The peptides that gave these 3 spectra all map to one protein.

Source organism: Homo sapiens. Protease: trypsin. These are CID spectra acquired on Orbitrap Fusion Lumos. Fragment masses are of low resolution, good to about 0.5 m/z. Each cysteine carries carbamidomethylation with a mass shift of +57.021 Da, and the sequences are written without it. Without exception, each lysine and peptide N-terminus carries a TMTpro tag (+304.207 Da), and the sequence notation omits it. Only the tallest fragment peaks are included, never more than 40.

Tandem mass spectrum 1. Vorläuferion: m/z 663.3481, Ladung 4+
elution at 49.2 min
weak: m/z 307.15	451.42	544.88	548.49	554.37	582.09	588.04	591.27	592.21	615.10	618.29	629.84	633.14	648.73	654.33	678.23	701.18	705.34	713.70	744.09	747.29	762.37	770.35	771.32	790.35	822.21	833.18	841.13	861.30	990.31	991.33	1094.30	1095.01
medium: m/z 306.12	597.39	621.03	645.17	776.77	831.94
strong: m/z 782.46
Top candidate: ALEEETKNHEAQIQDMR
Assignment confidence: 99%
Other possibilities: none found
Fragment matches: 306.12 (y2) | 554.37 (b9^3) | 597.39 (b10^3) | 618.29 (b3) | 621.03 (b11^3 or y10^2) | 645.17 (y5-NH3) | 705.34 (b7^2) | 747.29 (b4) | 762.37 (b8^2) | 782.46 (b15^3) | 790.35 (y6) | 861.30 (y7) | 990.31 (y8) | 991.33 (y8 isotope)

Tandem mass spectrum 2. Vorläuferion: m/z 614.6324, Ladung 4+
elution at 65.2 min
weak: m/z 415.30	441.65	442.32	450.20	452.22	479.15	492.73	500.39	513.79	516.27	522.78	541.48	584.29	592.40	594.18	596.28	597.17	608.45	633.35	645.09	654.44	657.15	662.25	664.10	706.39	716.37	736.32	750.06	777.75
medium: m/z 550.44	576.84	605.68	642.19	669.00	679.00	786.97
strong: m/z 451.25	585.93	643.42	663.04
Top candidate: QVLALQSQLADTKK
Assignment confidence: 99%
Other possibilities: none found
Fragment matches: 442.32 (y2^2) | 451.25 (y1) | 452.22 (y1 isotope) | 550.44 (y4^2) | 585.93 (y5^2) | 643.42 (b9^2) | 679.00 (b10^2) | 706.39 (y7^2) | 716.37 (b4) | 786.97 (b12^2)

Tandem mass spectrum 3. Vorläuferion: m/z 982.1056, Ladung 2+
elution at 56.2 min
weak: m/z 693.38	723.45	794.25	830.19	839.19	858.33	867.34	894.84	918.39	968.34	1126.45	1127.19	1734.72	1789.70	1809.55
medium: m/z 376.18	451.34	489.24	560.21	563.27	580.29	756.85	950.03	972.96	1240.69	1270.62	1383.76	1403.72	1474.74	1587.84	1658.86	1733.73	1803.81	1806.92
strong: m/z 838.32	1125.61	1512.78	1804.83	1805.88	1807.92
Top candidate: ALAYDKLEK
Assignment confidence: 99%
Other possibilities: none found
Fragment matches: 376.18 (b1) | 451.34 (y1) | 489.24 (b2) | 560.21 (b3) | 563.27 (y2-NH3 or y4^2) | 580.29 (y2) | 693.38 (y3) | 723.45 (b4) | 756.85 (b8^2) | 794.25 (y8^2) | 838.32 (b5) | 839.19 (b5 isotope) | 972.96 (precursor-H2O^2) | 1125.61 (y4) | 1126.45 (y4 isotope) | 1240.69 (y5) | 1270.62 (b6) | 1383.76 (b7) | 1403.72 (y6) | 1474.74 (y7) | 1512.78 (b8) | 1587.84 (y8)

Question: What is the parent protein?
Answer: Myosin-10 (MYH10, P35580).